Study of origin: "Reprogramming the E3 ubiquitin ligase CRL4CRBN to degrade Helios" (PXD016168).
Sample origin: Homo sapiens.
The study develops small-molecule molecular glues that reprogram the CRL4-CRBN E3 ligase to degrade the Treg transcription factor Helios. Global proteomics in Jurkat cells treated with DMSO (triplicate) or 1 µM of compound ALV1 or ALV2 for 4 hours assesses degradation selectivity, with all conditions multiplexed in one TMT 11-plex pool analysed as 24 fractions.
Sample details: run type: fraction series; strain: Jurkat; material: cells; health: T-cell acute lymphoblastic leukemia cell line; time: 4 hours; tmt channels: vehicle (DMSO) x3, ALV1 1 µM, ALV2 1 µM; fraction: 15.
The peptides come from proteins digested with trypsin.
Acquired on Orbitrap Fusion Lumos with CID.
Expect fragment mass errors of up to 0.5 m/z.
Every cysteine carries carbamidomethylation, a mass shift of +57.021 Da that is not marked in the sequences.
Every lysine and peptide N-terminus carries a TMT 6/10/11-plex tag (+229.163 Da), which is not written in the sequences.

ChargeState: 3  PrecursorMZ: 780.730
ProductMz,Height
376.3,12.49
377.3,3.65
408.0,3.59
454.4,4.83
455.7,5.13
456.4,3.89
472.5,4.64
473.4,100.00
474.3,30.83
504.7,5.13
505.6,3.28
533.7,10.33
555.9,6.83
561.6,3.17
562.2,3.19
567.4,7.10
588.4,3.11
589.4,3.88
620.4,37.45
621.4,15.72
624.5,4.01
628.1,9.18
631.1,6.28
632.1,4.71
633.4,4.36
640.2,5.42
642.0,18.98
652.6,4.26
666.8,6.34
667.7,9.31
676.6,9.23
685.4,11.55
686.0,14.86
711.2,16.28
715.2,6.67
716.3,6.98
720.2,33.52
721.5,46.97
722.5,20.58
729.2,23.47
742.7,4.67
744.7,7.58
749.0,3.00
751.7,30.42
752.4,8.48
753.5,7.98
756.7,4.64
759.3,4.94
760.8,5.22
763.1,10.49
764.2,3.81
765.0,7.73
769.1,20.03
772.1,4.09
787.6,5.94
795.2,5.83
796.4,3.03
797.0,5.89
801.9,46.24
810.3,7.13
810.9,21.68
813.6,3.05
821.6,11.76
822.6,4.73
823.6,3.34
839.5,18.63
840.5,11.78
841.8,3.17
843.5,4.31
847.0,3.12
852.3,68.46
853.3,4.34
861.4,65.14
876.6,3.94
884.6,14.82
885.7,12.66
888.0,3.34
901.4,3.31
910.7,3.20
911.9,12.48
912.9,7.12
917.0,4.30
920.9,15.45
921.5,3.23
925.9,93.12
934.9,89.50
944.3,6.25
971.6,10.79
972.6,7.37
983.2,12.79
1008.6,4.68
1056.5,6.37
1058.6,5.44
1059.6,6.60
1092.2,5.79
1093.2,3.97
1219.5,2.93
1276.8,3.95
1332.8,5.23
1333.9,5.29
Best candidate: SHLGQSPEGCSSYTFPK - 99%
PTMs: only the fixed ones
Calculated monoisotopic mass: 2339.1622 Da
Organism: Homo sapiens
Fragment ions: y1 at 376.3, y1+i at 377.3, b2 at 454.4, y2 at 473.4, y2+i at 474.3, b8^2 at 533.7, b3 at 567.4, y3 at 620.4, y3+i at 621.4, b4 at 624.5, b10^2 at 642.0, b11^2 at 685.4, y4 at 721.5, y4+i at 722.5, b12^2 at 729.2, y11^2 at 751.7, b5 at 752.4, b13-H2O^2 or b13-NH3^2 at 801.9, b6-H2O at 821.6, b6-H2O+i at 822.6, b6 at 839.5, b6+i at 840.5, b14^2 at 861.4, y5 at 884.6, b15^2 at 934.9, y6 at 971.6, y6+i at 972.6, b16^2 at 983.2, y7 at 1058.6